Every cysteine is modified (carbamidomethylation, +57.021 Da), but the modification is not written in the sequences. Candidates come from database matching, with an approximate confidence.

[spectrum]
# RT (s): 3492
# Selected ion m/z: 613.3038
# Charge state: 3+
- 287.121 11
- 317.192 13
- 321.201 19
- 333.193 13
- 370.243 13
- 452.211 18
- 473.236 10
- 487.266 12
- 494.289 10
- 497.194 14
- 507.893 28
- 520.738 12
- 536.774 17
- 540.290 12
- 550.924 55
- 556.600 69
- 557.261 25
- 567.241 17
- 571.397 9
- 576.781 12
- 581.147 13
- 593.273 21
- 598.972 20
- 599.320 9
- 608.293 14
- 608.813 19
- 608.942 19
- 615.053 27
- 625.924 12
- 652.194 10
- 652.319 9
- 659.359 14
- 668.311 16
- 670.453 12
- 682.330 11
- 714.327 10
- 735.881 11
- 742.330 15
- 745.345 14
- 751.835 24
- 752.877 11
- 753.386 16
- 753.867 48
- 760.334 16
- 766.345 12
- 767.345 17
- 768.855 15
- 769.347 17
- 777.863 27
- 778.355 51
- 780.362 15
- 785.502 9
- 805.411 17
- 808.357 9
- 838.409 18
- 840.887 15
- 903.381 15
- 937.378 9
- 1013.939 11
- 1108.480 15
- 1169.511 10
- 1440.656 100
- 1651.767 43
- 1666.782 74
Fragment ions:
333.193 y2
452.211 y7²⁺
520.738 y8²⁺
536.774 b10²⁺
556.600 y14³⁺
652.319 y5
766.345 y6
768.855 y13-H2O²⁺
769.347 y13-NH3²⁺
777.863 y13²⁺
1169.511 y9
1440.656 y12
Candidate: GLLNGTIEHHNFGDWK
Conf.: 0.99
Matched intensity: 25%; Cleavages seen: 9 of 15; Stretches of unproven order: G1-L2, G5-I7, F12-D14, W15-K16

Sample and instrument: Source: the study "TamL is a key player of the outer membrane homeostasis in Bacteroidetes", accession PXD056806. The material is from Flavobacterium johnsoniae. The sample: medium: CYE medium. Protease used: trypsin. The mass spectrometer was timsTOF Pro.